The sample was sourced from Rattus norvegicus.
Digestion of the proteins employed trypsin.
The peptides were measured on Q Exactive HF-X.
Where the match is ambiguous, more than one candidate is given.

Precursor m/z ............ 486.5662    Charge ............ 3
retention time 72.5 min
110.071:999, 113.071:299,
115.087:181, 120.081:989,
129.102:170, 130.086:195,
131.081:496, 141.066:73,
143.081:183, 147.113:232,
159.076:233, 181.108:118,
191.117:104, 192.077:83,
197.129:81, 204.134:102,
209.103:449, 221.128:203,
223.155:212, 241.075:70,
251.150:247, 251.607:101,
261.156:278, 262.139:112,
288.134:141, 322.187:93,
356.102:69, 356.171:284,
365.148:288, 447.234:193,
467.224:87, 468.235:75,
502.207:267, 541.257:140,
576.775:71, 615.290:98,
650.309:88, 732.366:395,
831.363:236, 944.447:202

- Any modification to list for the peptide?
  No, nothing to report.

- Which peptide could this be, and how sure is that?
  GTFAHLSELHCDK
Confidence in the match: 0.99

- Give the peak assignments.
  H immonium: 110.071
F immonium: 120.081
y1-H2O: 129.102
y1-NH3: 130.086
a2: 131.081
b2-H2O: 141.066
y1: 147.113
b2: 159.076
internal AH-CO: 181.108
internal AH: 209.103
internal HL-CO: 223.155
internal HC: 241.075
internal HL: 251.150
y4++: 251.607
y2: 262.139
b3-H2O: 288.134
internal AHL: 322.187
internal HCD: 356.102
internal FAH: 356.171
y3: 365.148
internal HLSE: 467.224
y4: 502.207
y9++: 541.257
y10++: 576.775
y5: 615.290
y11++: 650.309
y7: 831.363
y8: 944.447

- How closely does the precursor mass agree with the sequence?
  Referenced to the computed m/z of 486.5662, the error is -0.1 ppm.

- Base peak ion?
  m/z 110.071 = H immonium; the immonium ion of histidine.

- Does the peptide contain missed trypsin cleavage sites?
  There are none.

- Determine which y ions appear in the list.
  y1, y2, y3, y4, y5, y7, y8, y9, y10 and y11.